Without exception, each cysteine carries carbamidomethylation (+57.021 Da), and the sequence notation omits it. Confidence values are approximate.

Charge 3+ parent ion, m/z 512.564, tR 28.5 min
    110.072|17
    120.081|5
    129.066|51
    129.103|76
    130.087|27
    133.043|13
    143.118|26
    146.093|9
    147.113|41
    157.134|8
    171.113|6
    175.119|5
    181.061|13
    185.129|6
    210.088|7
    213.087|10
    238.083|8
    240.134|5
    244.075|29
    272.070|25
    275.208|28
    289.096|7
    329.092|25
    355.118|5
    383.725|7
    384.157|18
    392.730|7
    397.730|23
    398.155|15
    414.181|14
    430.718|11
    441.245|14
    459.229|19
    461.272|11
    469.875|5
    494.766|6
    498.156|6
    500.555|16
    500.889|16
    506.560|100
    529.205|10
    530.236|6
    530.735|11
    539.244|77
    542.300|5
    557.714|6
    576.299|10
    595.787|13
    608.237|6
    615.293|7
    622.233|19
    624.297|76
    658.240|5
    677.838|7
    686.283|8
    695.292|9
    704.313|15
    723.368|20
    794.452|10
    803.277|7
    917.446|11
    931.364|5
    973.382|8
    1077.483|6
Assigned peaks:
110.072 → imm H
120.081 → imm F
129.103 → y1-H2O
130.087 → y1-NH3
133.043 → imm C(cam)
143.118 → internal GL-CO
147.113 → y1
171.113 → internal GL
272.070 → b2-NH3
275.208 → y2
289.096 → b2
329.092 → b3-NH3
355.118 → internal CGH
398.155 → b7-H2O++
430.718 → y7++
459.229 → y8++
461.272 → y4
469.875 → y12+++
506.560 → prec-H2O+++
529.205 → b9-H2O++
530.236 → y9-H2O++
530.735 → y9-NH3++
539.244 → y9++
557.714 → b10-H2O++
576.299 → y5
595.787 → y10++
615.293 → y11-H2O++
622.233 → b11-H2O++
624.297 → y11++
658.240 → b6-H2O
686.283 → b12-H2O++
695.292 → b12++
704.313 → y12++
723.368 → y6
917.446 → y8
1077.483 → y9
Best match: QCGLCGHFDGEKK, 0.50 or QCGICGHFDGEKK, 0.50
The sequence fits with Ile and with Leu.

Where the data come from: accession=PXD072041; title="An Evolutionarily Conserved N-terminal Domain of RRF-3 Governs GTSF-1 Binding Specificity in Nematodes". Organisms in this study: Caenorhabditis briggsae and Pristionchus pacificus. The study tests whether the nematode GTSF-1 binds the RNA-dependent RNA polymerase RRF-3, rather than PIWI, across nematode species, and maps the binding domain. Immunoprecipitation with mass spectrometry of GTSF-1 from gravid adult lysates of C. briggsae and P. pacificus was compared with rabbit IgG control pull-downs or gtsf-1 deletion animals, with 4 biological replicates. Gravid adult lysate immunoprecipitation; short SDS-PAGE run, in-gel trypsin digestion, StageTip desalting; nano-LC C18 94 min gradient on Q Exactive Plus, top 10 data-dependent acquisition, label-free quantification with MaxQuant. Experimental condition: material: whole animals (gravid adults); genotype: wild type; treatment: IgG control (rabbit IgG); time: adult; extract: immunoprecipitation. Peptides were produced with trypsin as the protease. The instrument was Q Exactive Plus, and the fragmentation method was HCD.